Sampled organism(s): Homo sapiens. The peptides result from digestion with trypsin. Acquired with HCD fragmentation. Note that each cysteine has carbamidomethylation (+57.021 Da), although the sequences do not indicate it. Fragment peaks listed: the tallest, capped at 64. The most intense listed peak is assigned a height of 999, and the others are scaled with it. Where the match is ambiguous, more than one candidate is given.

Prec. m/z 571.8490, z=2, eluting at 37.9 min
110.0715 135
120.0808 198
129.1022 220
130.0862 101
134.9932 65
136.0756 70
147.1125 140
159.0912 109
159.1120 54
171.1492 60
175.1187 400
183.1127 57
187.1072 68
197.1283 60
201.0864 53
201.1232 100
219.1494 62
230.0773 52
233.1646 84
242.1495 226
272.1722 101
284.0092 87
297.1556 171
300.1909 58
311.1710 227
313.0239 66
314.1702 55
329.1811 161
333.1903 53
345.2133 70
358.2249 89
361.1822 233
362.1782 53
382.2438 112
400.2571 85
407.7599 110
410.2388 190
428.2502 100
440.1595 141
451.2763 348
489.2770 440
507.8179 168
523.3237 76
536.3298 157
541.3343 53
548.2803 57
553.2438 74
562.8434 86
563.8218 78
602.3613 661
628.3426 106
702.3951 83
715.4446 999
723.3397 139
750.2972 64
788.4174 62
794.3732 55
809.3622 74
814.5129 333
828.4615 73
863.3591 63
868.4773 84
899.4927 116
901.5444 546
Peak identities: 175.1187 is y1, 361.1822 is y3, 489.2770 is y4, 602.3613 is y5, 715.4446 is y6, 358.2249 is y6++, 814.5129 is y7, 407.7599 is y7++, 901.5444 is y8, 451.2763 is y8++, 507.8179 is y9++, 536.3298 is y10++, 242.1495 is b3, 329.1811 is b4, 428.2502 is b5, 541.3343 is b6, 311.1710 is b4-H2O, 410.2388 is b5-H2O, 523.3237 is b6-H2O, 400.2571 is a5, 562.8434 is prec-H2O++, 159.1120 is int SV-CO, 183.1127 is int LS-H2O, 187.1072 is int SV, 201.1232 is int LS, 300.1909 is int LSV
Proposed sequence: AGLSVLLKADR
Reliability: high
Mods: none | Chemical formula: C50H91N15O15 | Error: +1.3 ppm | Bonds covered: 9 of 10 | Protein match: GPI-anchor transamidase component PIGT (PIGT, Q969N2) | Organism: Homo sapiens | Stretches of unproven order: A9-D10